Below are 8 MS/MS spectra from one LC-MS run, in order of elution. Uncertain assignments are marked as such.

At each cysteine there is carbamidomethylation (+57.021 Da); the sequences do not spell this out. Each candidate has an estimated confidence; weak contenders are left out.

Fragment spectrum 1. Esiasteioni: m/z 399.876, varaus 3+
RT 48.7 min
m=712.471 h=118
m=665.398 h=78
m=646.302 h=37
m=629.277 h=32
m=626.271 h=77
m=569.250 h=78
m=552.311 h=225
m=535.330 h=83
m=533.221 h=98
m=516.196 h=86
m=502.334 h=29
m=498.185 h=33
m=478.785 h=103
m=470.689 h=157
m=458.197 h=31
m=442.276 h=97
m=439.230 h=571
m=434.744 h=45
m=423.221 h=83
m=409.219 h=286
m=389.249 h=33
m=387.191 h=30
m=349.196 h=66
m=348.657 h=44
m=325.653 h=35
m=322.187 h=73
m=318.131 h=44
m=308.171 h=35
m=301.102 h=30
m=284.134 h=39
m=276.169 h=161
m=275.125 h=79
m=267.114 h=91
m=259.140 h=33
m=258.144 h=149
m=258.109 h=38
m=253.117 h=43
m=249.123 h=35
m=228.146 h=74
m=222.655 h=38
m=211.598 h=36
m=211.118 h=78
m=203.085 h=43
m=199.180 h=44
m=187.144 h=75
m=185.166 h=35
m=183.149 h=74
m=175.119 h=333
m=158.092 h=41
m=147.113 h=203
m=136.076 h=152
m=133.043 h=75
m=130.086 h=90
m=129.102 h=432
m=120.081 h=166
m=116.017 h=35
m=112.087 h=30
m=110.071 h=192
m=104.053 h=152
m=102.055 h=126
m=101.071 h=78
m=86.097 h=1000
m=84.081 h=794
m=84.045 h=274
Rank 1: (carb)-HHSQLIYTR (likely, 80%) / another sequence or form (long shot, 20%)
Observed mass: 1196.606 Da
Annotated peaks: 84.045 is Imm-Q-NH3, 86.097 is Imm-L/I, 101.071 is Imm-Q, 110.071 is Imm-H, 112.087 is Imm-R-NH3, 136.076 is Imm-Y, 158.092 is y1-NH3, 175.119 is y1, 203.085 is b3++, 258.109 is b4-H2O++, 259.140 is y2-NH3, 267.114 is b4++, 276.169 is y2, 318.131 is b2, 439.230 is y3, 516.196 is b4-NH3, 533.221 is b4, 552.311 is y4, 629.277 is b5-NH3, 646.302 is b5, 665.398 is y5

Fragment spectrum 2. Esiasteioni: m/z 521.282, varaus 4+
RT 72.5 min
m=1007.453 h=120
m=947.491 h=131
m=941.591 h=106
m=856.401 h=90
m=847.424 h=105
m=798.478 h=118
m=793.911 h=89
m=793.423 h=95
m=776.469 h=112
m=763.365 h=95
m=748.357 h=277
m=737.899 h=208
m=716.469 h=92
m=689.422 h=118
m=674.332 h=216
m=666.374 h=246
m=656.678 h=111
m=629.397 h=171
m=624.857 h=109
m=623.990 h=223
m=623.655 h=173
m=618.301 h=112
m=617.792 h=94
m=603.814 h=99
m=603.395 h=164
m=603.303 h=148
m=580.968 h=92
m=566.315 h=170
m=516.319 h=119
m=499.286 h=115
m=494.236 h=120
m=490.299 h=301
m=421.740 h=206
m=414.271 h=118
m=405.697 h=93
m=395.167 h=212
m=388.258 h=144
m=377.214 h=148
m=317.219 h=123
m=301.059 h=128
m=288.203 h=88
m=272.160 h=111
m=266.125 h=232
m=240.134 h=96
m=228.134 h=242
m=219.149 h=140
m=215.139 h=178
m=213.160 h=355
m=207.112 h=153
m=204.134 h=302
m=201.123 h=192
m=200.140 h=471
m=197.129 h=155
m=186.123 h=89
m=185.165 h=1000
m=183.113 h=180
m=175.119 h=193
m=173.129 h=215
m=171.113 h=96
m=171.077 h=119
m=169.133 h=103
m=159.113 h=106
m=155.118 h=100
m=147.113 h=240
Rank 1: IVAGHEPEKTNEFLQALGK selected as M+1 (near certain, 99%)
Modified residues: none; Chemical formula: C93H149N25O29; From protein: TRAF3-interacting protein 1 (NEMVEDRAFT_v1g163923, A7RXQ3); Protein positions: 95-113; Observed mass: 2081.099 Da (M+1 peak)
Annotated peaks: 147.113 is y1, 159.113 is y3++, 185.165 is a2, 186.123 is y2-H2O, 204.134 is y2, 213.160 is b2, 228.134 is internal VAG, 266.125 is internal AGH, 317.219 is y3, 388.258 is y4, 395.167 is internal AGHE, 499.286 is y5-NH3, 516.319 is y5, 580.968 is y15+++, 623.655 is y17+++, 623.990 is y17+++ M+1, 624.857 is y11++, 629.397 is y6, 656.678 is y18+++, 737.899 is y13++, 776.469 is y7, 793.911 is y14-NH3++, 847.424 is b15++

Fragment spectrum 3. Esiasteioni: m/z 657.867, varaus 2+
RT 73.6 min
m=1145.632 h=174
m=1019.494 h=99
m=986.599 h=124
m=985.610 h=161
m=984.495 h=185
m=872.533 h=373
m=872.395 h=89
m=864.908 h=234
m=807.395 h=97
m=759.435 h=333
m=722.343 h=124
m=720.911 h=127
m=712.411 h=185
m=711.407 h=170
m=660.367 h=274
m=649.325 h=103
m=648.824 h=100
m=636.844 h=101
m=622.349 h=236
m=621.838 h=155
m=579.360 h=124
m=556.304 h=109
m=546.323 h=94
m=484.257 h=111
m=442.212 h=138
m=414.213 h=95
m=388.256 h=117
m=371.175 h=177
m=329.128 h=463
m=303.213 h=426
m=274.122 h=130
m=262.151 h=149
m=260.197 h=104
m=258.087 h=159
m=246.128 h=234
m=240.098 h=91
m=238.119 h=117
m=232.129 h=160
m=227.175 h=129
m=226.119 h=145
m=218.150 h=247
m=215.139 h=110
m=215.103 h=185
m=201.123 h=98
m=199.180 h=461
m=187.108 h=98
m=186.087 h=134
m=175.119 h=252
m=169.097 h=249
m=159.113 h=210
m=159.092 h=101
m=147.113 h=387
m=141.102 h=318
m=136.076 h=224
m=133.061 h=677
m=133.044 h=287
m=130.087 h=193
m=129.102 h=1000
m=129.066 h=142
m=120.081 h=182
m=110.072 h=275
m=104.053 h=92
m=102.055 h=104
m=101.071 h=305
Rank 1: APCILVNSAGIAK selected as M+1 (near certain, 99%)
Modified residues: only the fixed ones; Chemical formula: C57H100N16O17S; From protein: (3R)-3-hydroxyacyl-CoA dehydrogenase (NEMVEDRAFT_v1g241360, A7RXH2); Protein positions: 90-102; Observed mass: 1313.719 Da (M+1 peak)
Annotated peaks: 129.102 is y1-H2O, 130.087 is y1-NH3, 133.044 is Imm-C(cam), 141.102 is a2, 147.113 is y1, 169.097 is b2, 201.123 is y2-NH3, 218.150 is y2, 329.128 is b3, 371.175 is internal PCI, 388.256 is y4, 442.212 is b4, 484.257 is internal PCIL, 546.323 is y6, 660.367 is y7, 759.435 is y8, 985.610 is y10, 1145.632 is y11

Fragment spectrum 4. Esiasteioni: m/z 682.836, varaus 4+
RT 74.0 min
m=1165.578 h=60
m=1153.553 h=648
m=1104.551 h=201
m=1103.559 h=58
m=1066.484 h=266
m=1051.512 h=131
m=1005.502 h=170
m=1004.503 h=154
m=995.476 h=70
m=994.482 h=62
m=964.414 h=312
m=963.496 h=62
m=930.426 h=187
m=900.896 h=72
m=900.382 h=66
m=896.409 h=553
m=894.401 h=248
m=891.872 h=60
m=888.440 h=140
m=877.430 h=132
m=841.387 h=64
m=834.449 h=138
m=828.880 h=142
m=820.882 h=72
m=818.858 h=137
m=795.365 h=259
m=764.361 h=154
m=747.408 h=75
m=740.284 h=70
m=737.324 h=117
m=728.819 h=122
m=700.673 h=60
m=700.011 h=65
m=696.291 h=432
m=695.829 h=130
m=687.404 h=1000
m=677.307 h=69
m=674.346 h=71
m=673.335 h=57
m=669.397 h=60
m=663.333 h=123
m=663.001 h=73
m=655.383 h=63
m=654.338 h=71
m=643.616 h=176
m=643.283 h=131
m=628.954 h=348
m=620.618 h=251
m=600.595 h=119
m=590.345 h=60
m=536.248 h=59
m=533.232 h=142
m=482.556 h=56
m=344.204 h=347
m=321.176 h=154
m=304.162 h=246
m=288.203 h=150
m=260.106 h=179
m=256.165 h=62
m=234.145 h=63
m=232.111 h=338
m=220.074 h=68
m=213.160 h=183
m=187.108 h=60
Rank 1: CSLNLHMQHSQHYYQIPGIVSSK selected as M+1 (very likely, 90%)
Modified residues: only the fixed ones; Chemical formula: C119H183N35O35S2; From protein: PKD domain-containing protein (NEMVEDRAFT_v1g245806, A7SK47); Protein positions: 451-473; Observed mass: 2727.315 Da (M+1 peak)
Annotated peaks: 220.074 is a2, 234.145 is y2, 321.176 is y3, 344.204 is y7++, 590.345 is y6, 600.595 is b14+++, 643.283 is b15+++, 643.616 is b15+++ M+1, 669.397 is y7-H2O, 687.404 is y7, 728.819 is b12-NH3++, 737.324 is b12++, 818.858 is b13++, 891.872 is b14-NH3++, 900.382 is b14++, 964.414 is b15++

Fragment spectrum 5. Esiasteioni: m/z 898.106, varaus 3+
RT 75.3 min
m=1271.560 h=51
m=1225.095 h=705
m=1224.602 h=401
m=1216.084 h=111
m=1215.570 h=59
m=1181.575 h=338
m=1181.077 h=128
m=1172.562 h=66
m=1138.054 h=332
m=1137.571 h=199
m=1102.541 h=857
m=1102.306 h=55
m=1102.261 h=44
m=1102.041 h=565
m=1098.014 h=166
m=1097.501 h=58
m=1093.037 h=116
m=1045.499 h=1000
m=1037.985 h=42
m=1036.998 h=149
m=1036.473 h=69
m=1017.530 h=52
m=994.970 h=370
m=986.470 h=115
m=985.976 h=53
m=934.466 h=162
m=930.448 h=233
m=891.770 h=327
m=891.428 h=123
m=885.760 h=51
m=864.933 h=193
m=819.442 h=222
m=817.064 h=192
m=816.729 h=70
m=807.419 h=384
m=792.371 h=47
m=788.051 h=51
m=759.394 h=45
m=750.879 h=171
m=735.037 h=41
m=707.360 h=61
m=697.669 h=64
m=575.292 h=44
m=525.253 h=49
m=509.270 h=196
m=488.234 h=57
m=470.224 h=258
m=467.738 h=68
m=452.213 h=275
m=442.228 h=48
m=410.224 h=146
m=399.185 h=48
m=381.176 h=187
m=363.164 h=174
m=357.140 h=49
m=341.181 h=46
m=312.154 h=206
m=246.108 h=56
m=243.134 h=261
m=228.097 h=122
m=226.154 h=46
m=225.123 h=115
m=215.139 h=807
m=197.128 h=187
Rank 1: ELSSALTEMDISHKVDDSSGSIGRR selected as M+2 (near certain, 99%)
Modified residues: none; Chemical formula: C109H184N34O43S; From protein: Glycine--tRNA ligase (NEMVEDRAFT_v1g162025, A7RRU7); Protein positions: 580-604; Observed mass: 2691.296 Da (M+2 peak)
Annotated peaks: 215.139 is a2, 225.123 is b2-H2O, 228.097 is internal SSA-H2O, 243.134 is b2, 246.108 is internal SSA, 312.154 is b3-H2O, 399.185 is b4-H2O, 410.224 is y8++, 467.738 is y9++, 470.224 is b5-H2O, 488.234 is b5, 525.253 is y10++, 707.360 is y13++, 750.879 is y14++, 807.419 is y15++, 816.729 is y23+++, 817.064 is y23+++ M+1, 819.442 is y8, 864.933 is y16++, 891.428 is precursor-H2O+++, 891.770 is precursor-NH3+++, 930.448 is y17++, 934.466 is y9, 985.976 is y18-H2O++, 986.470 is y18-NH3++, 994.970 is y18++, 1045.499 is y19++, 1093.037 is y20-H2O++, 1102.041 is y20++, 1102.541 is y20++ M+1, 1137.571 is y21++, 1181.077 is y22++, 1181.575 is y22++ M+1, 1216.084 is y23-NH3++, 1224.602 is y23++, 1225.095 is y23++ M+1

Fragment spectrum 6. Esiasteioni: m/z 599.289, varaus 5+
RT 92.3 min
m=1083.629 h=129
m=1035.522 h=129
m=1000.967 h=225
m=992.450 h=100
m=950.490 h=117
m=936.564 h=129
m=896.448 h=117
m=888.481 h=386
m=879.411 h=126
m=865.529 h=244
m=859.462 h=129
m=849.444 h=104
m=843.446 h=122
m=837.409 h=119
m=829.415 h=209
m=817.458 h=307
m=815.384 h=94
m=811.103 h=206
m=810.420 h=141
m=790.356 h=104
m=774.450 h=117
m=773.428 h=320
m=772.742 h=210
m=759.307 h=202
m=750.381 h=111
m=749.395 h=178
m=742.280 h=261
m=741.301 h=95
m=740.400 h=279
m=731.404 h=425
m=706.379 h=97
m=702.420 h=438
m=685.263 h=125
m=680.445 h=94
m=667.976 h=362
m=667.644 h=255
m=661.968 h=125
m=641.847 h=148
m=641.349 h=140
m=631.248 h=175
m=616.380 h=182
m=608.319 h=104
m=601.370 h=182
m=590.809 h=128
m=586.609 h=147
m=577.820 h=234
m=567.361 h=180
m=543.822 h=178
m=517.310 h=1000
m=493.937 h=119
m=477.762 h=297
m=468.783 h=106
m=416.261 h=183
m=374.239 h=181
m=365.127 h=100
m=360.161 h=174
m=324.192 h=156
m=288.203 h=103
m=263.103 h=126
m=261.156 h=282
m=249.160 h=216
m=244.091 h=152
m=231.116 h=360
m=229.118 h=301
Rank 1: CGFQDGHLLVHVHEQWGMQDVTQLR selected as M+2 (very likely, 90%)
Modified residues: only the fixed ones; Chemical formula: C130H196N40O38S2; From protein: Uncharacterized protein (NEMVEDRAFT_v1g246312, A7SN52); Protein positions: 241-265; Observed mass: 2991.409 Da (M+2 peak)
Annotated peaks: 288.203 is y2, 365.127 is b3, 416.261 is y3, 517.310 is y4, 586.609 is b15+++, 616.380 is y5, 667.644 is b17+++, 667.976 is b17+++ M+1, 731.404 is y6, 815.384 is b14++, 859.462 is y7, 879.411 is b15++, 992.450 is b17-NH3++, 1000.967 is b17++

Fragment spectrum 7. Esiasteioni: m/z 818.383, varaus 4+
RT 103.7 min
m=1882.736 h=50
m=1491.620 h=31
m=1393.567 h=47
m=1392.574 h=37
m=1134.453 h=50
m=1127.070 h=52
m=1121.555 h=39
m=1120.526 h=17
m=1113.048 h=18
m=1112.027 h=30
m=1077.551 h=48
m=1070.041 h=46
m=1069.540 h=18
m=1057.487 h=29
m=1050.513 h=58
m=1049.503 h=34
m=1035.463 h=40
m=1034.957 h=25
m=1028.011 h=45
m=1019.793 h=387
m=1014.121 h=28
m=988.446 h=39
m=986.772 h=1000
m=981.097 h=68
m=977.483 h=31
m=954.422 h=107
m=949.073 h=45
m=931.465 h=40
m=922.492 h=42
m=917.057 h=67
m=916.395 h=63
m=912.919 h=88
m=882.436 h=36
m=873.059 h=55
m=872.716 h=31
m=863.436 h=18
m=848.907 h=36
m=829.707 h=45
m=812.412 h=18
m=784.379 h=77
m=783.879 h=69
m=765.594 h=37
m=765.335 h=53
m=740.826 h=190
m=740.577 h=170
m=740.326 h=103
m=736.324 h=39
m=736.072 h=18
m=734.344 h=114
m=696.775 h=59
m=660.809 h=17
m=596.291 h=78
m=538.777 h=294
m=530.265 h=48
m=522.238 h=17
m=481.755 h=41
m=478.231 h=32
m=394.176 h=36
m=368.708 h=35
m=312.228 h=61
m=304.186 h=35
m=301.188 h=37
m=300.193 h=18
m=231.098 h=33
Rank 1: VIVPNMEFRDEDEEVFEDNPEEYIRR selected as M+1 (very likely, 90%) / VIVPN(deam)MEFRDEDEEVFEDNPEEYIRR (long shot, 5%)
The extra dalton could be deamidation or an isotope peak.
Modified residues: none; Chemical formula: C142H213N37O50S; From protein: Exportin-2 (NEMVEDRAFT_v1g185581, A7S4K7); Protein positions: 305-330; Observed mass: 3269.503 Da (M+1 peak)
Annotated peaks under the best match: 304.186 is y4++, 312.228 is b3, 368.708 is y5++, 481.755 is y7++, 530.265 is y8-NH3++, 538.777 is y8++, 596.291 is y9++, 660.809 is y10++, 734.344 is y11++, 740.326 is y23++++, 740.577 is y23++++ M+1, 740.826 is y23++++ M+2, 783.879 is y12++, 784.379 is y12++ M+1, 829.707 is y19+++, 872.716 is y20+++, 912.919 is y14++, 916.395 is y21+++, 954.422 is y22+++, 986.772 is y23+++, 1019.793 is y24+++, 1034.957 is y16++, 1035.463 is y16++ M+1, 1057.487 is y25+++, 1069.540 is b9-NH3

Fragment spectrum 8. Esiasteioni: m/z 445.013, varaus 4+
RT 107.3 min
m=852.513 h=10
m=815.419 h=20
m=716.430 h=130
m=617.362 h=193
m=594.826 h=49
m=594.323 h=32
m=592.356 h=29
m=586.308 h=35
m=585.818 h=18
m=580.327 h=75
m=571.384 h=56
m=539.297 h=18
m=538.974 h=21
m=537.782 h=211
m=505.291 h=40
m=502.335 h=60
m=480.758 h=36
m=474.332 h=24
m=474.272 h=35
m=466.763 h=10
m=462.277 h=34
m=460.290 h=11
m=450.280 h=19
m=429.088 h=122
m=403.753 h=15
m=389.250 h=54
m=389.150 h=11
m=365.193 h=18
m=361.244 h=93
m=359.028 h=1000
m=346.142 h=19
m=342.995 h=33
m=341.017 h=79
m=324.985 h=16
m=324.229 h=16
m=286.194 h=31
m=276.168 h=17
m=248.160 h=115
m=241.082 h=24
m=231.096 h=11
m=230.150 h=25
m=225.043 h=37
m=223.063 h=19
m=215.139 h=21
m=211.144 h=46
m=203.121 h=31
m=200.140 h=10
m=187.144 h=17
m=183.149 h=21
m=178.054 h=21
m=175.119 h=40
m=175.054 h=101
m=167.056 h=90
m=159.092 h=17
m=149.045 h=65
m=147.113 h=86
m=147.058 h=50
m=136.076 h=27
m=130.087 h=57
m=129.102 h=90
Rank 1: EELDKILHNIPLLTK selected as M+1 (very likely, 90%)
Modified residues: none; Chemical formula: C81H138N20O24; From protein: FAS1 domain-containing protein (NEMVEDRAFT_v1g957, A7SGF8); Protein positions: 201-215; Observed mass: 1776.023 Da (M+1 peak)
Annotated peaks: 129.102 is y1-H2O, 130.087 is y1-NH3, 147.113 is y1, 230.150 is y2-H2O, 231.096 is a2, 241.082 is b2-H2O, 248.160 is y2, 286.194 is y5++, 324.229 is internal IPL, 361.244 is y3, 365.193 is internal LHN, 474.332 is y4, 480.758 is b8-H2O++, 537.782 is b9-H2O++, 571.384 is y5, 594.323 is b10-H2O++, 594.826 is b10-H2O++ M+1

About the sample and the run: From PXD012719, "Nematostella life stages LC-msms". Biological source: Nematostella vectensis. Cleavage enzyme: trypsin. Instrument: Q Exactive, HCD.